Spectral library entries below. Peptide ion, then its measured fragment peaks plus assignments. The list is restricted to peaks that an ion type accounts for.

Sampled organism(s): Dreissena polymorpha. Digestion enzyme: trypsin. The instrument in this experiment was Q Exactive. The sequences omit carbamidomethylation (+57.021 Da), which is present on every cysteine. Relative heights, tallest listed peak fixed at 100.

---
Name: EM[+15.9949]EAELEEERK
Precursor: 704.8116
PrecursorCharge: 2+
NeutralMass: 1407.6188
mz: [129.102, 130.086, 147.112, 213.087, 259.074, 277.085, 303.213, 388.114, 432.254, 459.156, 561.298, 672.330, 690.338, 695.819, 803.429, 932.463, 1003.511, 1132.548]
rel_int: [100, 36, 62, 11, 50, 20, 27, 37, 9, 9, 10, 9, 33, 10, 40, 28, 29, 32]
annotation: ["y1-H2O", "y1-NH3", "y1", "b2-CH4SO", "b2-H2O", "b2", "y2", "b3-H2O", "y3", "b4-H2O", "y4", "y5-H2O", "y5", "prec-H2O++", "y6", "y7", "y8", "y9"]
Est. probability: 90%